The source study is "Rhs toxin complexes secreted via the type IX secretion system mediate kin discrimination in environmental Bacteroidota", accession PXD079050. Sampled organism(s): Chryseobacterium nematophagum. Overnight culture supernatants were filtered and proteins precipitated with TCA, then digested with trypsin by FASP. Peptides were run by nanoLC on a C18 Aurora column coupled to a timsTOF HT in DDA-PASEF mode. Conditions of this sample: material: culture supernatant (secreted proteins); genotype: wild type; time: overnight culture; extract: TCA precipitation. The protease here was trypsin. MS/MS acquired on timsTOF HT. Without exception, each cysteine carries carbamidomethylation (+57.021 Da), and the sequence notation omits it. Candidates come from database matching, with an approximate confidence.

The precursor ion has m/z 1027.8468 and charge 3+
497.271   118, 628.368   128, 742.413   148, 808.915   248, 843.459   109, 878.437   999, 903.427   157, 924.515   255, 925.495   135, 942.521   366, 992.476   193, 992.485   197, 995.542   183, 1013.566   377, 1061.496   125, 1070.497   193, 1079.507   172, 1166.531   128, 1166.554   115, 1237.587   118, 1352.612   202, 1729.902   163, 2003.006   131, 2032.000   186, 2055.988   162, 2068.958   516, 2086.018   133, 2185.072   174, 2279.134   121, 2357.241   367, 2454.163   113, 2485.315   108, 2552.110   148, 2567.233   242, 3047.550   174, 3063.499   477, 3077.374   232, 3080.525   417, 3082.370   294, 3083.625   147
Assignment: ISNSILNTVAPNSSAFIDASSNPEYNLSR
Reliability: highly likely, 90%
Modifications: none
Calculated monoisotopic mass: 3080.5051 Da
Precursor error: +4.4 ppm
Cleavages seen: 12 of 28
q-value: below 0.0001
Neutral mass: 3080.519 Da
Stretches of unproven order: I1-I5, P11-I17, P23-R29
Explained peaks: 878.437 y7; 2068.958 y19; 1013.566 b10; 942.521 b9; 924.515 b9-H2O; 2567.233 y24; 1352.612 y12; 992.476 y8; 1070.497 y20++; 995.542 b10-H2O; 1079.507 y9; 1729.902 b17; 742.413 b7; 925.495 b9-NH3; 2003.006 b20; 628.368 b6; 1061.496 y9-H2O; 1237.587 y11; 497.271 b5-H2O; 1166.554 y10; 2454.163 y23; 843.459 b8